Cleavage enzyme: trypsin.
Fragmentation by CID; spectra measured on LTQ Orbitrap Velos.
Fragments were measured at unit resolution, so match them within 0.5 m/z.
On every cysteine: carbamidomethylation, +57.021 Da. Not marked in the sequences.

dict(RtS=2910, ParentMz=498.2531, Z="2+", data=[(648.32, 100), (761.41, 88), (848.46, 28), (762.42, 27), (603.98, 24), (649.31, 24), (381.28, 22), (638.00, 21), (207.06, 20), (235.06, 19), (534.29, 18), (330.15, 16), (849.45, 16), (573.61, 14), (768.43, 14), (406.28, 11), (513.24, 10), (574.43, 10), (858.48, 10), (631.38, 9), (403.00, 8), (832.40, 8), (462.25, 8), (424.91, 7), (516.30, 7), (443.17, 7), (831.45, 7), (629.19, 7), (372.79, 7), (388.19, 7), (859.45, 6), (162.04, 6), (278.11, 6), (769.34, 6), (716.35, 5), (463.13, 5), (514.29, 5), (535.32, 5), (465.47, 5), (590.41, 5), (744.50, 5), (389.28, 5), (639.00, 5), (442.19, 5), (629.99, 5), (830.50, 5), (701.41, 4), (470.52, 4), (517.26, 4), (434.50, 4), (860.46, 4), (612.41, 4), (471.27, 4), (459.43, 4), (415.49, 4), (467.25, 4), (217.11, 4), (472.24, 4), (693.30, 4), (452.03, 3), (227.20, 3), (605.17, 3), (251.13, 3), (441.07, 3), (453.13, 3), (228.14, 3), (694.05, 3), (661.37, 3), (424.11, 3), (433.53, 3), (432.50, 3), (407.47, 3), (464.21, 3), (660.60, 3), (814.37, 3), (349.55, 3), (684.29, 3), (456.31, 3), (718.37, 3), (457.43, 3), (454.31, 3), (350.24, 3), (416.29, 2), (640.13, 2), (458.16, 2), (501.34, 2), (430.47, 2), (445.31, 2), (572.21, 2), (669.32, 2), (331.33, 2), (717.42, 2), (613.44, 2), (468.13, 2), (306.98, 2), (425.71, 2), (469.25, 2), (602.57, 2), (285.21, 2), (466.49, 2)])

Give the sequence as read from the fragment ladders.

The precursor m/z of 498.2531 at charge 2+ translates to a neutral mass of 994.492 Da.

We read the y series from the C-terminus, starting from water plus a proton (19.018):
y2 278.11: +259.09 = perhaps C(+57.02) + V, or K/Q + M (order unknown)
y3 406.28: +128.17 = K/Q
y4 534.29: +128.01 = K/Q
y5 648.32: +114.03 = N
y6 761.41: +113.09 = L/I
y7 848.46: +87.05 = S
The gap from the last y ion to the whole peptide (MH+) is 147.04, which corresponds to F

b ions read from the N-terminal end; the starting point is a proton (1.007):
b2 235.06: +234.05 = perhaps A + Y, or F + S, or H + P, or M(+15.99) + S (order unknown)
b4 462.25: +227.19 = perhaps A + R, or K/Q + V, or L/I + N (order unknown)
b5 590.41: +128.16 = K/Q
b6 718.37: +127.96 = K/Q
b7 849.45: +131.08 = M
Interval from the last b ion to the full peptide (MH+ less H2O): 128.04 = K/Q

The matching sequence is FSINQQMK, which has a calculated mass of 994.491 Da. Telling L from I or K from Q takes more than these masses.

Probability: 99%
Labelled peaks: a2 207.06 | b2-H2O 217.11 | b2 235.06 | y2 278.11 | b3-H2O 330.15 | y6^2 381.28 | y3-H2O 388.19 | y3 406.28 | y3+i 407.47 | b4 462.25 | y4 534.29 | y4+i 535.32 | b5 590.41 | y5-NH3 631.38 | y5 648.32 | y5+i 649.31 | b6 718.37 | y6 761.41 | y6+i 762.42 | b7-NH3 832.40 | y7 848.46 | b7 849.45